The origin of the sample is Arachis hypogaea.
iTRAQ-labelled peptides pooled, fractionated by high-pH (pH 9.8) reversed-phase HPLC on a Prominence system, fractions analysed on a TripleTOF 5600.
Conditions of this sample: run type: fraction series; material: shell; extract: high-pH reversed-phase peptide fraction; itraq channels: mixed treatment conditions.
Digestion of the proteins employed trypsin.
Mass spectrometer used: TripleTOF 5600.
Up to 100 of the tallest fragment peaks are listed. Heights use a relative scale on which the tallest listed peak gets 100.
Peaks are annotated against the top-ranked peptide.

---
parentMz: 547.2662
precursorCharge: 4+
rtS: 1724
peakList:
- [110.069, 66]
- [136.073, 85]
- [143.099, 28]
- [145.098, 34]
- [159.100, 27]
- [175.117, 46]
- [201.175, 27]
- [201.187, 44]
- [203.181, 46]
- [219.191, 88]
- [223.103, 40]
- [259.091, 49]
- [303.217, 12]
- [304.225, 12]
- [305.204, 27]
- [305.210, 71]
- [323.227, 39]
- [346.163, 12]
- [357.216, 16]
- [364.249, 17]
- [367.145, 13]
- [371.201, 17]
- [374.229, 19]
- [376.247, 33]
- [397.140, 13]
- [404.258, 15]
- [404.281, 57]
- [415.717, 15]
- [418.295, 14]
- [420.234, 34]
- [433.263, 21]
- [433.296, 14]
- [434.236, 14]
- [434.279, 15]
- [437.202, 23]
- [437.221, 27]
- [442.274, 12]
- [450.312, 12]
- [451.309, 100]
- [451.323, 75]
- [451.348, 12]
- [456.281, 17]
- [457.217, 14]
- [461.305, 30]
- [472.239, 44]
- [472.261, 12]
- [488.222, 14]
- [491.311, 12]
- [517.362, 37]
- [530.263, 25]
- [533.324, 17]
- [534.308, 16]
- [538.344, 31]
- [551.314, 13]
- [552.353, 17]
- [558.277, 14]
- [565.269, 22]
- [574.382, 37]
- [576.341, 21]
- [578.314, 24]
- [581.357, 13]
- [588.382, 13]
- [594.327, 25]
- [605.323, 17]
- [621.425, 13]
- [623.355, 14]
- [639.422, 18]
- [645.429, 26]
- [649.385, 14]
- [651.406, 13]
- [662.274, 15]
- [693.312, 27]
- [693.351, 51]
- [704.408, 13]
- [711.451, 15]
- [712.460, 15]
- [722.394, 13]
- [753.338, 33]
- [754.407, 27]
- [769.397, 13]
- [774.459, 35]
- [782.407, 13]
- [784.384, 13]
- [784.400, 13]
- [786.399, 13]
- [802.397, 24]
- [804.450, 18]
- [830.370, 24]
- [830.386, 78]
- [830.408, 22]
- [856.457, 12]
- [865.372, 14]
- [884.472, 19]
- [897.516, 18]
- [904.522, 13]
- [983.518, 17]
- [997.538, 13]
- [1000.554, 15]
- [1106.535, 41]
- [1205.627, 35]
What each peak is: 175.117 -> y1 +R | 437.221 -> y3 +FD | 565.269 -> y4 +Q | 753.338 -> y6 +GM | 578.314 -> b3 +[+304.2054]-SAD | 830.386 -> b5 +N[+0.9840]H | 472.239 -> b6++ +L | 1106.535 -> b7 +Y | 1205.627 -> b8 +V | 802.397 -> b12-H2O++ | 364.249 -> a1 | 110.069 -> Imm-H | 136.073 -> Imm-Y | 305.210 -> tag ion
Potential peptides:
- [+304.2054]-SADN[+0.9840]HLYVVEGMQFDR [95%]
Modifications: an iTRAQ 8-plex tag on the N-terminus and deamidation on N4 | Monoisotopic mass: 2185.0417 Da | Bond coverage: 9 of 15 | Precursor neutral mass: 2185.036 Da